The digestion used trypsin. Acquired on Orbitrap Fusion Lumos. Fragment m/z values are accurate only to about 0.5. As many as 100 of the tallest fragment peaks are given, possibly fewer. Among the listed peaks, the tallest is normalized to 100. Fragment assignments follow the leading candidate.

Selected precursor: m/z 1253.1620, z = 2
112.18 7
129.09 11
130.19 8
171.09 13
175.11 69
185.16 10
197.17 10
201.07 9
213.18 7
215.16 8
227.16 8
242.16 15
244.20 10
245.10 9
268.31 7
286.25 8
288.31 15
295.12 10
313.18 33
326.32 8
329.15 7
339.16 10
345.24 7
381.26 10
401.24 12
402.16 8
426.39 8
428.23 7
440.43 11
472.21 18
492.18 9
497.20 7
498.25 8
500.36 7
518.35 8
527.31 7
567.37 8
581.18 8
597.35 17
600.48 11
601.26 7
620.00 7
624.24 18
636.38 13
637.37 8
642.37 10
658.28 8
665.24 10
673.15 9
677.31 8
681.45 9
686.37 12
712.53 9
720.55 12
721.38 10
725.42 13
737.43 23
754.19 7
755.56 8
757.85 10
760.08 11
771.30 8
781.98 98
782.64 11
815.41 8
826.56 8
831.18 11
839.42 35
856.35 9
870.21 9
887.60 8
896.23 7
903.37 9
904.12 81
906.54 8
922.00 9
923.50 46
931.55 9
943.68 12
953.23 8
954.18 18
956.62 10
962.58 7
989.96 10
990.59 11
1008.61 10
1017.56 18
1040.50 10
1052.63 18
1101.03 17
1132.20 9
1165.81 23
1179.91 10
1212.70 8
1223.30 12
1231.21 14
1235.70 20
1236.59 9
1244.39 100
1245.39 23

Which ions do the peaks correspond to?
{"175.11": "y1", "288.31": "y2", "401.24": "y3", "472.21": "y4", "600.48": "y5", "737.43": "y6", "923.50": "y7", "1052.63": "y8", "781.98": "y12²⁺", "839.42": "y13²⁺", "904.12": "y14²⁺", "989.96": "y16²⁺", "1040.50": "y17²⁺", "242.16": "b2", "313.18": "b3", "426.39": "b4", "527.31": "b5", "1212.70": "b11", "906.54": "y7-NH3", "295.12": "b3-H2O", "567.37": "b6-NH3", "1244.39": "parent-H2O²⁺"}

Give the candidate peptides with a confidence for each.
1. QLALTGDEDRLQLEWHQALLR, very strong

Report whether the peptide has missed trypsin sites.
Yes, 1; the enzyme did not cut after R10.

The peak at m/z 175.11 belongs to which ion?
The annotation at m/z 175.11 is y1, which stands for the last residue (R), charge 1+.